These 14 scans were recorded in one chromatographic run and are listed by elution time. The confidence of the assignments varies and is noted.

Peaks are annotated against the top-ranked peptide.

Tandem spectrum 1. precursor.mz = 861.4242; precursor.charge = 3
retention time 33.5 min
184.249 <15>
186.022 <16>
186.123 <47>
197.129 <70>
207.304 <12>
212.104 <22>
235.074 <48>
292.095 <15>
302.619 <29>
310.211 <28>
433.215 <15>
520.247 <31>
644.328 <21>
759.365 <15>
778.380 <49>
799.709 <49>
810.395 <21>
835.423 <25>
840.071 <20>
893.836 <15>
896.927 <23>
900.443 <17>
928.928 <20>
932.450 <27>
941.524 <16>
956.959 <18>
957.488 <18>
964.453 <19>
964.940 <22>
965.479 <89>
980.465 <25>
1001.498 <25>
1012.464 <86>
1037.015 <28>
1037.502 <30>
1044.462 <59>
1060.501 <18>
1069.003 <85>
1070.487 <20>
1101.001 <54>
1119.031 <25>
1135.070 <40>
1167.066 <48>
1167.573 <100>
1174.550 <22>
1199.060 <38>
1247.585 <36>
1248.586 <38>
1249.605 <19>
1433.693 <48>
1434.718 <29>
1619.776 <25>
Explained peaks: 186.123 -> b2 | 799.709 -> y20+++ | 896.927 -> y15-CH4SO++ | 928.928 -> y15++ | 932.450 -> y16-CH4SO++ | 964.453 -> y16++ | 1012.464 -> y17-CH4SO++ | 1044.462 -> y17++ | 1069.003 -> y18-CH4SO++ | 1101.001 -> y18++ | 1167.066 -> y20-CH4SO++ | 1167.573 -> y20-CH4SO++ 13C | 1199.060 -> y20++
Best candidate: GKPVIC[Carbamidomethyl]ATQM[Oxidation]LESM[Oxidation]TYNPRPTR (confidence 60%)
Precursor neutral mass: 2581.251 Da
Another precursor seems to contribute: M[Oxidation]SGEC[Carbamidomethyl]APNVSVSVSTSHTTISGGGSR/3 at m/z 861.06, with 235.074 -> b2 | 292.095 -> b3 | 433.215 -> y5 | 520.247 -> y6 | 835.423 -> y9 | 1247.585 -> y13 | 1433.693 -> y15 | 1619.776 -> y17

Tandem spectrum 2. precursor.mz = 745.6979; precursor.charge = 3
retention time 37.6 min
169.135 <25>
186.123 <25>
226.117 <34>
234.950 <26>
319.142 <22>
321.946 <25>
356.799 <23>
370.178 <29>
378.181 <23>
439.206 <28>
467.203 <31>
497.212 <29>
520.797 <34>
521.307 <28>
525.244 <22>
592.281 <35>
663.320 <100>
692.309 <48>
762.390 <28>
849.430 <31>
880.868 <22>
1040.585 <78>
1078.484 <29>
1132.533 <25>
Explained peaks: 226.117 -> int(PGA) | 439.206 -> a5 | 467.203 -> b5 | 497.212 -> b11++ | 520.797 -> y9++ | 521.307 -> y4 | 692.309 -> b8 | 1040.585 -> y9
Best candidate: ANSGHPGAPM[Oxidation]GMAPVSHVLFNK (confidence 40%); or ANSGHPGAPMGM[Oxidation]APVSHVLFNK (confidence 15%)
Precursor neutral mass: 2234.072 Da

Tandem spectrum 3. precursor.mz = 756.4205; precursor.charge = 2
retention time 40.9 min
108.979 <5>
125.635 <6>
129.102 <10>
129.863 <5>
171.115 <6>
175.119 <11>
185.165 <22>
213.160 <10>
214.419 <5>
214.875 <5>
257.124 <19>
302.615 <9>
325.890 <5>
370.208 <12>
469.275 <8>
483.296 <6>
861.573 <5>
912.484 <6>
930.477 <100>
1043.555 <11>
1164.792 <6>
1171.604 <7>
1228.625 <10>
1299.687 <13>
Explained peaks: 175.119 -> y1 | 185.165 -> a2 | 213.160 -> b2 | 257.124 -> int(AGQ) | 370.208 -> int(AGQI) | 469.275 -> b5 | 912.484 -> y8-H2O | 930.477 -> y8 | 1043.555 -> y9 | 1171.604 -> y10 | 1228.625 -> y11 | 1299.687 -> y12
Best candidate: LVAGQIPTGWDAKR (confidence 90%)
Molecular formula: C68H110N20O19 | Error: +0.6 ppm | Species: Aspergillus brasiliensis | Precursor neutral mass: 1510.826 Da

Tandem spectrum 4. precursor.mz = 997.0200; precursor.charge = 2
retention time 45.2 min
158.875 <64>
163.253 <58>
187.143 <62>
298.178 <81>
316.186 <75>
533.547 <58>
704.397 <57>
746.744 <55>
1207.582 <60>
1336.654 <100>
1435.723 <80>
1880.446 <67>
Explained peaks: 187.143 -> a2 | 298.178 -> b3-H2O | 316.186 -> b3 | 704.397 -> y6 | 1336.654 -> y12 | 1435.723 -> y13
Best candidate: TITLEVESSDTIDNVKTK (confidence 60%)
Precursor neutral mass: 1992.025 Da

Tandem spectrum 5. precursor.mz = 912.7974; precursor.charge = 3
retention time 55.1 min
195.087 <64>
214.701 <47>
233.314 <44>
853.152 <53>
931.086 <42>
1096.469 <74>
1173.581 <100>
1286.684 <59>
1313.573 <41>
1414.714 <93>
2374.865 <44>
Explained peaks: 195.087 -> b2 | 1096.469 -> b10 | 1173.581 -> y11 | 1286.684 -> y12 | 1414.714 -> y14
Best candidate: GHLDNISNNMLIGAINAENGEANKVK (confidence 60%)
Precursor neutral mass: 2735.370 Da

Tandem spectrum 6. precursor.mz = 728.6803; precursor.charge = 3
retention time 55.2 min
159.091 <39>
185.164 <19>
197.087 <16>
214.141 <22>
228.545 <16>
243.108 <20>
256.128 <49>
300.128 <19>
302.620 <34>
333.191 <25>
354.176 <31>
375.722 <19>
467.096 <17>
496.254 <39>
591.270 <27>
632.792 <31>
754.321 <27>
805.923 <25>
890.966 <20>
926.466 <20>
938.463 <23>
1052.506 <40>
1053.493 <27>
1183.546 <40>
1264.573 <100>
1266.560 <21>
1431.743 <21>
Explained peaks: 243.108 -> b3 | 300.128 -> b4 | 591.270 -> y4 | 632.792 -> y10++ | 754.321 -> y5 | 938.463 -> y7 | 1052.506 -> y8 | 1264.573 -> y10
Best candidate: GANGVAYSSLPDNAIYHFC[Carbamidomethyl]K (confidence 90%)
Molecular formula: C97H142N26O30S | Error: +3.9 ppm | Species: Aspergillus brasiliensis | Precursor neutral mass: 2183.019 Da

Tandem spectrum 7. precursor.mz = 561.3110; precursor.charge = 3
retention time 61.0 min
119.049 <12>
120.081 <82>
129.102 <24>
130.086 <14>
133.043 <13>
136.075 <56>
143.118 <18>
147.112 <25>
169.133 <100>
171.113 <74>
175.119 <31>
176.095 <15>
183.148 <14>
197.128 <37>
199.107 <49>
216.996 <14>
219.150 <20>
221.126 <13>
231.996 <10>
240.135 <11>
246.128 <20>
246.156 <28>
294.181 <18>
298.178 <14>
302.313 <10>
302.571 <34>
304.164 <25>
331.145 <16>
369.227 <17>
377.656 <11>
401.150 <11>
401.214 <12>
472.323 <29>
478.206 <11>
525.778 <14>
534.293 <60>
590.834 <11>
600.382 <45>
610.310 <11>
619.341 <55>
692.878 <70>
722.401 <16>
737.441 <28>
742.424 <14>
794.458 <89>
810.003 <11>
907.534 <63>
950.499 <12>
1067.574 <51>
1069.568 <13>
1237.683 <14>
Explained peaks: 120.081 -> immonium F | 133.043 -> immonium C(cam) | 169.133 -> int(PV-CO) | 171.113 -> a2 | 175.119 -> y1 | 197.128 -> int(PV) | 199.107 -> b2 | 246.156 -> y2 | 298.178 -> b3 | 304.164 -> int(VFG) | 331.145 -> int(GIC[Carbamidomethyl]) | 369.227 -> y6++ | 472.323 -> y4 | 525.778 -> y9-NH3++ | 534.293 -> y9++ | 590.834 -> y10++ | 600.382 -> y5 | 619.341 -> y11++ | 692.878 -> y12++ | 737.441 -> y6 | 742.424 -> y13++ | 794.458 -> y7 | 907.534 -> y8 | 1067.574 -> y9 | 1237.683 -> y11
Best candidate: TPVFGIC[Carbamidomethyl]LGHQLIAR (confidence 99%)
Molecular formula: C76H124N22O19S | Error: -1.3 ppm | Species: Aspergillus brasiliensis | Precursor neutral mass: 1680.911 Da

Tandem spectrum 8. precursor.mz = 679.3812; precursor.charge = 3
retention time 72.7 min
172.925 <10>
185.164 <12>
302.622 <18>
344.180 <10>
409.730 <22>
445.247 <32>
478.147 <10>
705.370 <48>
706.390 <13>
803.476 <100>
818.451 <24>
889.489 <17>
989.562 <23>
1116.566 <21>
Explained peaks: 344.180 -> b7-H2O++ | 409.730 -> b8++ | 445.247 -> b9++ | 705.370 -> b7 | 803.476 -> y7 | 818.451 -> b8 | 889.489 -> b9 | 1116.566 -> b12-H2O
Best candidate: RFATASALAASSVPSLLFAR (confidence 90%)
Molecular formula: C92H150N26O26 | Error: +0.2 ppm | Species: Aspergillus brasiliensis | Precursor neutral mass: 2035.122 Da

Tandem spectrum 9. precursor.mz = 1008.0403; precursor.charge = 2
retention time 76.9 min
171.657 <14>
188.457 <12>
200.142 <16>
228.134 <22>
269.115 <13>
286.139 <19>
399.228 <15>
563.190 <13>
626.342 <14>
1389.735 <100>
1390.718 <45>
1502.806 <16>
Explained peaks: 228.134 -> int(LN) | 286.139 -> b3 | 399.228 -> b4 | 626.342 -> b6 | 1389.735 -> y13 | 1502.806 -> y14
Best candidate: DAVLNLPTNSSLSVTLSQR (confidence 60%)
Precursor neutral mass: 2014.066 Da

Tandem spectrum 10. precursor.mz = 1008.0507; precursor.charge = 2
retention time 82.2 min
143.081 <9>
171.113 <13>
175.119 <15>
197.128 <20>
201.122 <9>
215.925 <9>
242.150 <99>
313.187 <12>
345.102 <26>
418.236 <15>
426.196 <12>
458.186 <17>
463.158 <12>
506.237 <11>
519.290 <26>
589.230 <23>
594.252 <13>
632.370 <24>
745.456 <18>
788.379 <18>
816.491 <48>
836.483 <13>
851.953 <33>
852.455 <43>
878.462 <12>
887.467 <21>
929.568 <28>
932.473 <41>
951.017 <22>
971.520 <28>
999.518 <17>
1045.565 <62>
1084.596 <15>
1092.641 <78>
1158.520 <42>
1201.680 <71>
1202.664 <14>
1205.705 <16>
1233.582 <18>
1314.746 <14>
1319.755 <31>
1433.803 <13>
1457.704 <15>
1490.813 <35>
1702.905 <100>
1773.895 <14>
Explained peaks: 143.081 -> b2 | 171.113 -> int(AV) | 175.119 -> y1 | 242.150 -> b3 | 313.187 -> b4 | 418.236 -> y4 | 519.290 -> y5 | 632.370 -> y6 | 745.456 -> y7 | 816.491 -> y8 | 851.953 -> y17++ | 852.455 -> y17++ 13C | 878.462 -> y18-H2O++ | 887.467 -> y18++ | 929.568 -> y9 | 999.518 -> precursor-NH3++ | 1092.641 -> y10 | 1205.705 -> y11 | 1319.755 -> y13 | 1433.803 -> y14 | 1490.813 -> y15 | 1702.905 -> y17
Best candidate: AAVAPDGNGGIYLALLTSGVR (confidence 99%)
Molecular formula: C89H147N25O28 | Error: +1.0 ppm | Species: Aspergillus brasiliensis | Precursor neutral mass: 2014.087 Da

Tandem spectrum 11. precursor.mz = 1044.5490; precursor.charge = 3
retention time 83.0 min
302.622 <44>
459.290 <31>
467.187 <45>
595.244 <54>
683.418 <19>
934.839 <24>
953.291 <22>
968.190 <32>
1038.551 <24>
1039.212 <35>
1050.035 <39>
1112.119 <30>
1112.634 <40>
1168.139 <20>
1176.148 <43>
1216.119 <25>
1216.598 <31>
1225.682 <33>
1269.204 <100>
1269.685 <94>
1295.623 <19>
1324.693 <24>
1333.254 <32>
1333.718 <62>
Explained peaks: 459.290 -> y5 | 467.187 -> b4 | 595.244 -> b5 | 683.418 -> y7-H2O | 934.839 -> y26+++ | 1038.551 -> precursor-H2O+++ | 1112.119 -> y21++ | 1176.148 -> y22++ | 1216.119 -> b22++ | 1225.682 -> y23++ | 1269.204 -> y24++ | 1324.693 -> y25-NH3++ | 1333.254 -> y25++
Best candidate: DDVHQSVQAQQLALALRDEVVDLEAAGIK (confidence 90%)
Molecular formula: C134H223N39O47 | Error: -0.2 ppm | Species: Aspergillus brasiliensis | Precursor neutral mass: 3130.625 Da

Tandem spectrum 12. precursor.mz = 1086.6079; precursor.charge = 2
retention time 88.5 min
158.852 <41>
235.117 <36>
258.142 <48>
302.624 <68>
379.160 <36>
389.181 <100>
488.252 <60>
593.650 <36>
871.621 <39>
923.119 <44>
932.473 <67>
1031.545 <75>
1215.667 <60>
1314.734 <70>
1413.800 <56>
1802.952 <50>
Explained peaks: 258.142 -> b3 | 389.181 -> int(PYQ) | 488.252 -> int(PYQV) | 932.473 -> y10 | 1031.545 -> y11 | 1215.667 -> y13 | 1314.734 -> y14 | 1413.800 -> y15
Best candidate: SLGLPYQVVAIVSGALNNAASK (confidence 90%)
Molecular formula: C97H162N26O30 | Error: +2.9 ppm | Species: Aspergillus brasiliensis | Precursor neutral mass: 2171.201 Da

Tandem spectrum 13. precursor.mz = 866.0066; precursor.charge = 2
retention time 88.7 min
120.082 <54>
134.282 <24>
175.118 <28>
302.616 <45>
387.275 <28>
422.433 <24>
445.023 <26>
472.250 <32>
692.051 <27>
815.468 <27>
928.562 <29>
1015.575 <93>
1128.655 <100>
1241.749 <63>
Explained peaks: 120.082 -> immonium F | 175.118 -> y1 | 387.275 -> y3 | 472.250 -> b5-H2O | 815.468 -> y7 | 928.562 -> y8 | 1015.575 -> y9 | 1128.655 -> y10 | 1241.749 -> y11
Best candidate: AFGTLILSIEALDVLR (confidence 90%)
Molecular formula: C80H135N19O23 | Error: +0.5 ppm | Species: Aspergillus brasiliensis | Precursor neutral mass: 1729.999 Da

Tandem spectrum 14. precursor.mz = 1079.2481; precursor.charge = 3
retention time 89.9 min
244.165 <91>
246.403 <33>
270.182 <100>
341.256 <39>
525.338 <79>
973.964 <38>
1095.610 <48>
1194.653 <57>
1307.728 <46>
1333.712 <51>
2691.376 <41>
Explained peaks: 244.165 -> y2 | 270.182 -> b3 | 341.256 -> int(KVI) | 525.338 -> y5 | 1095.610 -> y10 | 1194.653 -> y11
Best candidate: VLGVMALLDEEETDWKVIVIDINDPLAPK (confidence 60%)
Precursor neutral mass: 3234.722 Da

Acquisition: The specimen is from Aspergillus brasiliensis CBS 101740. The sample: strain: CBS 101740; material: conidia; treatment: untreated control; dose: 0 J/cm2. The digestion used trypsin. Spectra were acquired on Q Exactive HF.